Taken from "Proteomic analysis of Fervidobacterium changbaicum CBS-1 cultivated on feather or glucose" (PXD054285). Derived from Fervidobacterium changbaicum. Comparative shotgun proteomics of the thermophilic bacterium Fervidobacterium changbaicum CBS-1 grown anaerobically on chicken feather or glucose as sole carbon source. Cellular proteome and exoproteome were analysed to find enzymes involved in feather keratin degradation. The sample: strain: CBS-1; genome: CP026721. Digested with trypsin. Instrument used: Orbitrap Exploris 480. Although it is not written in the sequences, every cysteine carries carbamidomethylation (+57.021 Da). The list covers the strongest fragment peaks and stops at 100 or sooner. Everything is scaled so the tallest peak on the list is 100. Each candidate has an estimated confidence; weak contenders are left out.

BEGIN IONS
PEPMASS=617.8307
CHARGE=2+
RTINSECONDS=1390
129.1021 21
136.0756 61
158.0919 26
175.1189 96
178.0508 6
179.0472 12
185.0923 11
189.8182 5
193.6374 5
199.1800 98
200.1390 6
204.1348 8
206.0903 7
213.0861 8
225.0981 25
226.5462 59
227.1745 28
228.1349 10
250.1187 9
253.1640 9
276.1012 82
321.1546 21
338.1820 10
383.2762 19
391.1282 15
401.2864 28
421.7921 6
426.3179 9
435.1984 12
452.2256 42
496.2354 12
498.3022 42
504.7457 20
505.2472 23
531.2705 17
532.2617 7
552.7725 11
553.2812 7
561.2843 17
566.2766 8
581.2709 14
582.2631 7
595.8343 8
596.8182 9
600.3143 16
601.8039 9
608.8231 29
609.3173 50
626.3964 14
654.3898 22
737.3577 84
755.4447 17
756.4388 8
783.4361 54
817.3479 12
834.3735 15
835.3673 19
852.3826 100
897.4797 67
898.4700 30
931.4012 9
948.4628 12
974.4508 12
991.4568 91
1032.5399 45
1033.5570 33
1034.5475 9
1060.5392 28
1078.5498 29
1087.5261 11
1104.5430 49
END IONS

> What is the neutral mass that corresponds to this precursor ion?
The calculation (m/z − 1.00728) × 2 returns 1233.647 Da.

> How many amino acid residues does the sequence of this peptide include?
Its length is 10 residues.

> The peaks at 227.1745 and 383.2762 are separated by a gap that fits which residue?
The spacing of 156.1017 matches arginine (R), whose residue mass is 156.1011.

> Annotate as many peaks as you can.
136.08  immonium Y
158.09  y1-NH3
175.12  y1
199.18  a2
227.17  b2
321.15  y2-NH3
338.18  y2
383.28  b3
435.20  y3-NH3
452.23  y3
496.24  y8-NH3++
498.30  b4
504.75  y8++
505.25  y8++ M+1
552.77  y9-NH3++
561.28  y9++
581.27  y4
608.82  p-H2O++
609.32  p-NH3++
626.40  a6
654.39  b6
737.36  y6
755.44  a7
783.44  b7
834.37  y7-H2O
852.38  y7
897.48  b8
991.46  y8-NH3
1032.54  a9
1060.54  b9
1104.54  y9-NH3

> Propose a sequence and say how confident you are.
* IIRDGVENYR [99%]

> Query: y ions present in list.
y1, y2, y3, y4, y6, y7, y8 and y9.

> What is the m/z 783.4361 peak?
The ion b7 accounts for m/z 783.4361: the first 7 residues (IIRDGVE), charge 1+.

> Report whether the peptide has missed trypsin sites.
Missed sites: 1, after R3.

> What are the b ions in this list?
b2, b3, b4, b6, b7, b8 and b9.